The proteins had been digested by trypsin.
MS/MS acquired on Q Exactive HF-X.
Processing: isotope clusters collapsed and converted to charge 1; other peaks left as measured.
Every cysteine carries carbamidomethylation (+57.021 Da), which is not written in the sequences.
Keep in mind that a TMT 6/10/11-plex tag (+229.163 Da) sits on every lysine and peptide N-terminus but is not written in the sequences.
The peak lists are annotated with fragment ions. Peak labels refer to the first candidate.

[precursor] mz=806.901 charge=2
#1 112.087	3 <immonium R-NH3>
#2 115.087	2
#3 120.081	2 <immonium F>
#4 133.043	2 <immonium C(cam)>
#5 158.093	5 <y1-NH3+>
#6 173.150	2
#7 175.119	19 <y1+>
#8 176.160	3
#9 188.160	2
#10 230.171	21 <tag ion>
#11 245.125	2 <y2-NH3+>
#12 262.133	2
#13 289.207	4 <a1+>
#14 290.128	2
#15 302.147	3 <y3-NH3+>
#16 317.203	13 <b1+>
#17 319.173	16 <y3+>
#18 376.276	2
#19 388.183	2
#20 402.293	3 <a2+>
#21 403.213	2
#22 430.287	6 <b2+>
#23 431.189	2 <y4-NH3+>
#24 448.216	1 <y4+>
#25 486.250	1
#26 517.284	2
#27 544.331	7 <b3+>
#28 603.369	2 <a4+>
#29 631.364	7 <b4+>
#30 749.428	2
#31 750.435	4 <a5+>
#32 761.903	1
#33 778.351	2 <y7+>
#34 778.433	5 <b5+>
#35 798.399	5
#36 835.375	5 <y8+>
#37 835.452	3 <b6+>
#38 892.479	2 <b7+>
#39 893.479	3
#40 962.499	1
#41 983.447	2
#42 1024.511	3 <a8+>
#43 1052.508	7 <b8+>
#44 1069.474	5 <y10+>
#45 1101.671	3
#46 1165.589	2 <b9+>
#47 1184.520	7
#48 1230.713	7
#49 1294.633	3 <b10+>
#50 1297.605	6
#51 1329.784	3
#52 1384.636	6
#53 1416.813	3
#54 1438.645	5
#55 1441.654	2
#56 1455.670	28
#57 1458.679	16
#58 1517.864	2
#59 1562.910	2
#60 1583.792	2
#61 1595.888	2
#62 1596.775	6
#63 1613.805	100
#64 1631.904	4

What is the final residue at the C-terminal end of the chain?
Arginine, written R.

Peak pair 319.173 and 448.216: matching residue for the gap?
Observed difference: 129.043. Matching residue: glutamate (E). Residue mass: 129.043.

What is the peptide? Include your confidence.
SLNSFGGCLEGSR (confidence 99%)

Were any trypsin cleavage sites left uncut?
None present.

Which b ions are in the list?
b1, b2, b3, b4, b5, b6, b7, b8, b9 and b10.

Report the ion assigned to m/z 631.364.
The ion observed at m/z 631.364 is b4+. It represents the first 4 residues (SLNS), charge 1+.

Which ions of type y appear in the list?
y1, y3, y4, y7, y8 and y10.